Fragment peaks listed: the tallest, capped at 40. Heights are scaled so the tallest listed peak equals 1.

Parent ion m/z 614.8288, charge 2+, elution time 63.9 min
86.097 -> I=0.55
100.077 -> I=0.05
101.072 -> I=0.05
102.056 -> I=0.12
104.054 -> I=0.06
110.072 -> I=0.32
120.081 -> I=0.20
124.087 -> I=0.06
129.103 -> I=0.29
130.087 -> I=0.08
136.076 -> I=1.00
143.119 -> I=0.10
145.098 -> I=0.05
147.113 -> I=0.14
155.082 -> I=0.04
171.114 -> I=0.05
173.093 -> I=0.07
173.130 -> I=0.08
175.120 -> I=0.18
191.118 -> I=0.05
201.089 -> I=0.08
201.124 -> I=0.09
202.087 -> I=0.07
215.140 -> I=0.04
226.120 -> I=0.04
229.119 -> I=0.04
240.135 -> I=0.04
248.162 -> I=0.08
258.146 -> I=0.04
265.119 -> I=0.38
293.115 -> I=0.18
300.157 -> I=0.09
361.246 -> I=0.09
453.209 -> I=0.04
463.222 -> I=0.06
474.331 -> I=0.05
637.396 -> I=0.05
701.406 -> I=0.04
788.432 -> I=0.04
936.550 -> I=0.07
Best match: YEAEVYILTK
Conf.: confident, 99%
PTMs: none
Elemental formula: C58H89N11O18
Precursor mass error: +3.5 ppm
Backbone bonds with an ion: 6 of 9
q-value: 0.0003
Fragment assignments:
imm. L/I: 86.097
imm. E: 102.056
y(1)-H2O: 129.103
y(1)-NH3: 130.087
imm. Y: 136.076
y(1): 147.113
EA-CO internal: 173.093
EA internal: 201.089
EV-CO internal: 201.124
LT internal: 215.140
EV internal: 229.119
y(2): 248.162
a(2): 265.119
b(2): 293.115
AEV internal: 300.157
y(3): 361.246
AEVY internal: 463.222
y(4): 474.331
y(5): 637.396
y(8): 936.550

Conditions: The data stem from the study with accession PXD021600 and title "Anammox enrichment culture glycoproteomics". The study's record names Candidatus Kuenenia stuttgartensis and Candidatus Brocadia sapporoensis. Sample conditions: material: enrichment culture biomass. Protease used: trypsin. Note that the data were acquired on Q Exactive with HCD fragmentation.